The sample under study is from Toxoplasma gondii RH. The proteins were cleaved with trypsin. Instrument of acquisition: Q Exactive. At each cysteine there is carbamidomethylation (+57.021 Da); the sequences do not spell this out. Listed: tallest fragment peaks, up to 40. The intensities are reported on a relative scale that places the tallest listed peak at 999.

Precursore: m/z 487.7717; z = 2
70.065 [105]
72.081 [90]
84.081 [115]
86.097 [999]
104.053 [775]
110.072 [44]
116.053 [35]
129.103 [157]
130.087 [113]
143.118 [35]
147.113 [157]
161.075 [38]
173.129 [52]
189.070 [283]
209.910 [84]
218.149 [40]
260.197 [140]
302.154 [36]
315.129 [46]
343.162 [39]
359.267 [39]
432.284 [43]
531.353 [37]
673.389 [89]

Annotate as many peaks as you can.
147.113 [y1 +K], 260.197 [y2 +L], 359.267 [y3 +V], 673.389 [y6 +ANE], 189.070 [b2 +MG], 302.154 [b3 +L], 129.103 [y1-H2O], 130.087 [y1-NH3], 161.075 [a2], 315.129 [int ANE], 343.162 [int NEV], 72.081 [V immonium], 84.081 [K-NH3 immonium], 86.097 [L/I immonium], 104.053 [M immonium]

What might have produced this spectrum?
MGLANEVLK - almost certain